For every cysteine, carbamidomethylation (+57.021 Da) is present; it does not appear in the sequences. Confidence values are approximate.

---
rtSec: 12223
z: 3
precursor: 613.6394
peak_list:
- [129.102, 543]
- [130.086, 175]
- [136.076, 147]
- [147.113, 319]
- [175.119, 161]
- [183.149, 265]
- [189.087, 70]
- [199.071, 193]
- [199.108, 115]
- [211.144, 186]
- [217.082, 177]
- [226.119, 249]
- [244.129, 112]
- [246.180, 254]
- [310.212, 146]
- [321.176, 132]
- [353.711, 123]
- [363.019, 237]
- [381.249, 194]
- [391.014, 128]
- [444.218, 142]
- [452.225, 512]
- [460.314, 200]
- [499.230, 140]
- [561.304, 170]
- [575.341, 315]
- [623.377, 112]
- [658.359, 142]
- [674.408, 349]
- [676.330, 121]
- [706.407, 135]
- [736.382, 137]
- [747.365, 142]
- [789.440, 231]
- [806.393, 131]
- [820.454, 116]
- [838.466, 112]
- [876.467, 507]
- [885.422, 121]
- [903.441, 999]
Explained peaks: 147.113 is y1, 246.180 is y2, 460.314 is y4, 575.341 is y5, 674.408 is y6, 789.440 is y7, 876.467 is y8, 244.129 is b2, 561.304 is b5, 676.330 is b6, 747.365 is b7, 129.102 is y1-H2O, 130.086 is y1-NH3, 226.119 is b2-H2O
ID: DKFGIDASESDVDTIVK
Match probability: 99%
Modifications: none
Mass error: +1.0 ppm
Bonds covered: 11 of 16
From protein: Phosphotransferase (TRIADDRAFT_50939, B3S8Y6)
Location: 310-326
Order not shown by the fragments: D1-K2, F3-I5, S8-E9, T14-I15

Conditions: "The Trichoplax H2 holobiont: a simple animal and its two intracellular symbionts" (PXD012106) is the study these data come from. This one is from Trichoplax sp. H2. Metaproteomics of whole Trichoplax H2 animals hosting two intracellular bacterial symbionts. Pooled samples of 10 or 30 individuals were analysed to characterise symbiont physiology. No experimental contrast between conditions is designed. Conditions of this sample: material: whole animals. enzyme=trypsin. Instrument: Q Exactive; fragmentation: HCD.